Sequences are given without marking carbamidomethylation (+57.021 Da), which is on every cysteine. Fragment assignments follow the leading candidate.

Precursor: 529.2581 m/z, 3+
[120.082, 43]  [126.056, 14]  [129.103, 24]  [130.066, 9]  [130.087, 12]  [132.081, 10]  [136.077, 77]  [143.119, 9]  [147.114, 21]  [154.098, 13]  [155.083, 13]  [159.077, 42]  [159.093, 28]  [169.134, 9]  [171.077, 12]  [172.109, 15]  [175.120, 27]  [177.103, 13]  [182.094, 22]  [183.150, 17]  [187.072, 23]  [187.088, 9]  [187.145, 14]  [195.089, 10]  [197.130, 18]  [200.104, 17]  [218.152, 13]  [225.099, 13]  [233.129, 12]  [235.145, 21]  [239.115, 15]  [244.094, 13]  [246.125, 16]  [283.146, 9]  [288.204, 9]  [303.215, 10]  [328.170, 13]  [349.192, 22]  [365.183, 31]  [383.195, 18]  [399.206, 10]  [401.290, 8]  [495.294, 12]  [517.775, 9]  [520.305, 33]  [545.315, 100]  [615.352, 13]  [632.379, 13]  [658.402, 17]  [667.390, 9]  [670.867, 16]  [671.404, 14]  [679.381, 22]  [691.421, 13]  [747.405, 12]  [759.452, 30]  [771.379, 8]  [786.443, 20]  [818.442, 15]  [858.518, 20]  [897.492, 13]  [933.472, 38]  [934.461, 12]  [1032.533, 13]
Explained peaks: y1 = 147.114; y2 = 303.215; y5 = 632.379; y6 = 747.405; y7 = 818.442; y8 = 933.472; y9 = 1032.533; b2 = 187.072; b3 = 244.094; y1-H2O = 129.103; y1-NH3 = 130.087; y5-NH3 = 615.352; a2 = 159.077; Imm-F = 120.082; Imm-Y = 136.077
Ranking:
#1 DAGFYVDADLTDRK, 0.99
Modifications: none | Elemental formula: C69H104N18O25 | Calculated mass: 1584.7420 Da | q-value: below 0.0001

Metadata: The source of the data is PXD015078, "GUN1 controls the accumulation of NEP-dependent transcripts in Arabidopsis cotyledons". The sample material stems from Arabidopsis thaliana. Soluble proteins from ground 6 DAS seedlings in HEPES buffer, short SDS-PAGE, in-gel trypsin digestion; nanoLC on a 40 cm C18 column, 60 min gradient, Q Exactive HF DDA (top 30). Sample details: strain: Col-0; genotype: wild type; material: seedlings (cotyledons); treatment: lincomycin; time: 6 days after sowing; extract: soluble protein fraction. The proteins had been digested by trypsin.